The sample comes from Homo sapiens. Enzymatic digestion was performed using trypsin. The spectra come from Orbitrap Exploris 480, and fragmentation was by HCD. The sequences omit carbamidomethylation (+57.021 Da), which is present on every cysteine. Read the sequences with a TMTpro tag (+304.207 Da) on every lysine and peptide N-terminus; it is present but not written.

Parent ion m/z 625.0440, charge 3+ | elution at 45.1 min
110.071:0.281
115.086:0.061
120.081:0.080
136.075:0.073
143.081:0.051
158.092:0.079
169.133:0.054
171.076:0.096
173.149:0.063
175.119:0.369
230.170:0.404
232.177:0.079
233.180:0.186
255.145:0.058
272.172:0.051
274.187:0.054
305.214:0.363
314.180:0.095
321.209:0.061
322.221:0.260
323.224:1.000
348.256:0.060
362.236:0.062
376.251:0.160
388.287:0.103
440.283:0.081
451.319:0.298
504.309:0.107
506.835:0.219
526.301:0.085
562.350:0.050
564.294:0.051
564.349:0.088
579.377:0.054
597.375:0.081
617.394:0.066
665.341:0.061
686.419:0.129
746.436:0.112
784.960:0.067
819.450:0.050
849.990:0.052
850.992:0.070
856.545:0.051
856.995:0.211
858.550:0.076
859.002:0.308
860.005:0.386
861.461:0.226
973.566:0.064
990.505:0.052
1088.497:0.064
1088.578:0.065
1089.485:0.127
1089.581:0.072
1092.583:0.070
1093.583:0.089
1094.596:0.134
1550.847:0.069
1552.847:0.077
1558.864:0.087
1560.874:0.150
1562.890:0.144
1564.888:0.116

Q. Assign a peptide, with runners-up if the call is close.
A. AQLEN[Deamidated]EKK - 0.99

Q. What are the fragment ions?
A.
y1 +K 451.32
y3 2+ +EK 506.84
y4 2+ +N[Deamidated] 564.35
b1 +A 376.25
b2 +Q 504.31
b3 +L 617.39
b4 +E 746.44
b5 +N[Deamidated] 861.46
b6 +E 990.51
a1 348.26
intact tag 305.21

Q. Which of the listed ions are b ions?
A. b1, b2, b3, b4, b5 and b6.

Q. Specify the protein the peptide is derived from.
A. Radixin (RDX, P35241), residues 321 to 328.

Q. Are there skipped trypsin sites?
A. Yes, 1: after K7.